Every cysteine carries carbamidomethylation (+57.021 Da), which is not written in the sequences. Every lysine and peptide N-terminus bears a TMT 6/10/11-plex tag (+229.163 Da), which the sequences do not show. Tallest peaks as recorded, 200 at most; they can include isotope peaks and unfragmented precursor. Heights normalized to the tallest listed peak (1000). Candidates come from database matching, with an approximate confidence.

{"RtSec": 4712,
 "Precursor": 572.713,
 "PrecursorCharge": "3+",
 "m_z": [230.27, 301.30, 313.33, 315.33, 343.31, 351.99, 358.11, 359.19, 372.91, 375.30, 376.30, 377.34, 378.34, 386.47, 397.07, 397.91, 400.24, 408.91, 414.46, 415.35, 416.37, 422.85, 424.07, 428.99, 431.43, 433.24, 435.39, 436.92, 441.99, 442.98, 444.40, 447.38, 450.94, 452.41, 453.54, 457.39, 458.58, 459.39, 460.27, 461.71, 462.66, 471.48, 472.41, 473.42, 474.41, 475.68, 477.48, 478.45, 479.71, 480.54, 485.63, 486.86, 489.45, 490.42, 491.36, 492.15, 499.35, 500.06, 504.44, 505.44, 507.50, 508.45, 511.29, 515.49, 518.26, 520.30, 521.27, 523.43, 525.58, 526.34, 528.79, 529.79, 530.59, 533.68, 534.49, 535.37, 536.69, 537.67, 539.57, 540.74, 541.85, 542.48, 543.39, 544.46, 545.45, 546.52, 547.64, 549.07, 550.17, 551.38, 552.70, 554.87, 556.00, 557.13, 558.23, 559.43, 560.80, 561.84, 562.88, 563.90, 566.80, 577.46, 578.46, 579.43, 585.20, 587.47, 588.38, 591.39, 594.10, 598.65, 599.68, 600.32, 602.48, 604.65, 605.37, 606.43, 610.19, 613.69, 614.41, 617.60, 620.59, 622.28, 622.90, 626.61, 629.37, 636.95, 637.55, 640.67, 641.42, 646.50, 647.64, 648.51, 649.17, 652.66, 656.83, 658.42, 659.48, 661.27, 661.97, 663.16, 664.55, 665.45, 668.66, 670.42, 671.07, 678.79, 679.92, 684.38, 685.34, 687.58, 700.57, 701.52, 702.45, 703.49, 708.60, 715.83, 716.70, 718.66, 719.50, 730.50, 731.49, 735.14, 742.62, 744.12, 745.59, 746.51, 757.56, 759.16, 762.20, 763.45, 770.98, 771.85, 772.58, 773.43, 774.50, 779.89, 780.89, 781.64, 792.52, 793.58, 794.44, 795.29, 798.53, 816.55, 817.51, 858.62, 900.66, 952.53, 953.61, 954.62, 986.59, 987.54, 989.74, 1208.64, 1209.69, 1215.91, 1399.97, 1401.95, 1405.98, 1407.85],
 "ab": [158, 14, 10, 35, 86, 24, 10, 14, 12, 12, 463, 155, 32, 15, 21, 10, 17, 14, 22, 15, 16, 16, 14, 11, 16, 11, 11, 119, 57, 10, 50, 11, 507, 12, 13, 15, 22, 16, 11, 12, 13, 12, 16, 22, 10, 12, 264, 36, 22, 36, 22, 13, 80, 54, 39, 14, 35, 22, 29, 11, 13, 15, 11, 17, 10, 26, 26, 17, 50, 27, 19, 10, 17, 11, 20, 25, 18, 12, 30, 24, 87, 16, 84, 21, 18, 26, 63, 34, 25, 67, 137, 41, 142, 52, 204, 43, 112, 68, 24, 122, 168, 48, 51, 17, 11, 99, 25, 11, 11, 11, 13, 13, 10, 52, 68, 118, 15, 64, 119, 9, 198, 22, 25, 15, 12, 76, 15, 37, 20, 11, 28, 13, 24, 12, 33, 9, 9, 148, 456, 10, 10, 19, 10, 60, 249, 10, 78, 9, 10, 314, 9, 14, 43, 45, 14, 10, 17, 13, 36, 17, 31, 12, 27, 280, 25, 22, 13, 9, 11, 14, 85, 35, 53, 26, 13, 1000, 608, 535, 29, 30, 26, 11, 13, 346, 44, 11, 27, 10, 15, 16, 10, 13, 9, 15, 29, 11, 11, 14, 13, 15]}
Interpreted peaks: 376.30 y1 +K, 477.48 y2 +T, 606.43 y3 +E, 719.50 y4 +I, 816.55 y5 +P, 587.47 y6^2 +K, 636.95 y7^2 +V, 687.58 y8^2 +T, 343.31 b1 +L, 444.40 b2 +T, 543.39 b3 +V, 900.66 b4 +K, 450.94 b4^2, 499.35 b5^2 +P, 556.00 b6^2 +I, 620.59 b7^2 +E, 671.07 b8^2 +T, 661.97 b8-18^2, 315.33 a1, 566.80 parent-18^3, 377.34 y1 M+1, 478.45 y2 M+1, 544.46 b3 M+1, 817.51 y5 M+1
Potential peptides:
* LTVKPIETK [99%]
Share of listed intensity explained: 36%
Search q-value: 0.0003
Protein: PSME3-interacting protein (PSME3IP1, Q9GZU8)
Location: 136-144
Species: Homo sapiens

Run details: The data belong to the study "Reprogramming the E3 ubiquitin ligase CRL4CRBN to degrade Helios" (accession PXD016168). Species of origin: Homo sapiens. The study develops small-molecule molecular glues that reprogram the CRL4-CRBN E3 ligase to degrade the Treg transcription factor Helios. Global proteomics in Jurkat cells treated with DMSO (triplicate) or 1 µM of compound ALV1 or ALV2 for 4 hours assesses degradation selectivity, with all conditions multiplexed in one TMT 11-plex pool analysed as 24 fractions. Conditions of this sample: run type: fraction series; strain: Jurkat; material: cells; health: T-cell acute lymphoblastic leukemia cell line; time: 4 hours; tmt channels: vehicle (DMSO) x3, ALV1 1 µM, ALV2 1 µM; fraction: 17. The digest was prepared with trypsin. Spectra from Orbitrap Fusion Lumos, fragmentation method CID. Fragments were measured at unit resolution, so match them within 0.5 m/z.